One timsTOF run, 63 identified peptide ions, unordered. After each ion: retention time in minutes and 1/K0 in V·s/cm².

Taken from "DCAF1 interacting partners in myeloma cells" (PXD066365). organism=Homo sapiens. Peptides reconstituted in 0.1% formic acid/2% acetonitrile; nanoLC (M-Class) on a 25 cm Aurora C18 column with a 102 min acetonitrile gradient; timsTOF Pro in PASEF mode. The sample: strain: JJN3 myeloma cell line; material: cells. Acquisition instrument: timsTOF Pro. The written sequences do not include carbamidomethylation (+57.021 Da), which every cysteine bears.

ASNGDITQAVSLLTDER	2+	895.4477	93.6	1.126
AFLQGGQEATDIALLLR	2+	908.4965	104.6	1.133
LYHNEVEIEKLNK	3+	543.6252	46.9	0.844
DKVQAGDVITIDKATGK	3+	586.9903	51.4	0.850
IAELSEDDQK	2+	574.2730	38.5	0.880
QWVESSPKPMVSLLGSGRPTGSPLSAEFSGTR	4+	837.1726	92.6	0.909
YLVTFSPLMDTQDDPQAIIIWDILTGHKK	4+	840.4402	114.5	0.982
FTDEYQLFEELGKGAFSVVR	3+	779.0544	108.7	0.896
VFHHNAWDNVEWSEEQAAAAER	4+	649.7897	74.4	0.865
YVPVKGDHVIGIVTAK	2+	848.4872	57.8	1.087
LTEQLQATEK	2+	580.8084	40.0	0.885
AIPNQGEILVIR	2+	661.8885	77.3	0.935
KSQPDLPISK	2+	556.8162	38.5	0.856
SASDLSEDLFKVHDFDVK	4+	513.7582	88.6	0.839
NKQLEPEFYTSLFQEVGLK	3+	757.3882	102.9	0.913
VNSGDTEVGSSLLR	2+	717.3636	59.8	0.953
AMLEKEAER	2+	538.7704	14.0	0.866
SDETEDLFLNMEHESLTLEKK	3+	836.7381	94.7	1.018
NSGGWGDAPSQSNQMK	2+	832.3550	45.1	1.013
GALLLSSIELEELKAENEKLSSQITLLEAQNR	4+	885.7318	108.1	1.086
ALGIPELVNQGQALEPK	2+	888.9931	93.4	1.109
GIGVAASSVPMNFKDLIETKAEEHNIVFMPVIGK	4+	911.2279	104.2	1.087
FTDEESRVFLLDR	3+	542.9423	77.5	0.825
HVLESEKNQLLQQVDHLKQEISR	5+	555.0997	88.5	0.841
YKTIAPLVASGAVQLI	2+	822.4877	99.6	1.068
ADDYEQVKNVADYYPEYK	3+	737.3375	76.1	0.903
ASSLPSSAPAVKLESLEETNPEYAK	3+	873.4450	82.1	0.998
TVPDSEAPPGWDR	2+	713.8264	57.5	0.942
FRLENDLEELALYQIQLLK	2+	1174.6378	112.8	1.304
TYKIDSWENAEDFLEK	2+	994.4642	91.1	1.150
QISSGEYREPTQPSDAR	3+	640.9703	41.3	0.857
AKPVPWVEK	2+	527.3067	41.7	0.845
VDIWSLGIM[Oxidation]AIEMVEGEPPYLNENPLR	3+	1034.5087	119.0	1.038
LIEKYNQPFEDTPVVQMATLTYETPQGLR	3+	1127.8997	102.1	1.064
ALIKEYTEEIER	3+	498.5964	62.3	0.767
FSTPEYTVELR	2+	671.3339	75.2	0.942
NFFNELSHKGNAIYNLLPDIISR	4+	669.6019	107.7	0.925
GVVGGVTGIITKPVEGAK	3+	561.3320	71.4	0.873
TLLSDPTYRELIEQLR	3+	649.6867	97.8	0.904
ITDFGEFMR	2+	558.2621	79.8	0.867
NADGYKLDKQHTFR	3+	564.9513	36.1	0.823
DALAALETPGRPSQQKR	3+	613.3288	49.9	0.857
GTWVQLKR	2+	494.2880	42.8	0.837
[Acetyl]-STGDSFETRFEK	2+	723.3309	60.9	0.991
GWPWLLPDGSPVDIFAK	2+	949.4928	114.1	1.153
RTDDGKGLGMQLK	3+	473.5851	38.1	0.788
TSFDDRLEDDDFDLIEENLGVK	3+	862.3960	104.7	0.941
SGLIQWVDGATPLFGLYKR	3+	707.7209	107.5	0.986
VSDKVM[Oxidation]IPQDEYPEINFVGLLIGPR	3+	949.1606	110.1	0.999
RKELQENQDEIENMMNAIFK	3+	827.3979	99.5	0.966
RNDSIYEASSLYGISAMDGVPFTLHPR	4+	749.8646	99.8	1.013
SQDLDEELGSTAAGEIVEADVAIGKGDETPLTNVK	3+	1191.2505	105.9	1.157
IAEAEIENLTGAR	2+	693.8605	71.4	0.976
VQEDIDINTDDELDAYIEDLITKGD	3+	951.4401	114.8	1.073
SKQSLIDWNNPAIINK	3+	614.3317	78.1	0.817
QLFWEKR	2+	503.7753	49.9	0.837
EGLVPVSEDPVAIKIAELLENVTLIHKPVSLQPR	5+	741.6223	114.1	0.962
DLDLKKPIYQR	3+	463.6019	51.5	0.781
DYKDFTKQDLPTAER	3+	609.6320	58.5	0.820
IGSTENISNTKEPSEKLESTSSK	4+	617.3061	44.0	0.870
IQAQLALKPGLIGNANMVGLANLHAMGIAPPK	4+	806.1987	100.8	1.044
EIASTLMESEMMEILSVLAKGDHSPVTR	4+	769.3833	115.0	0.953
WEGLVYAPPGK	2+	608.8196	73.1	0.895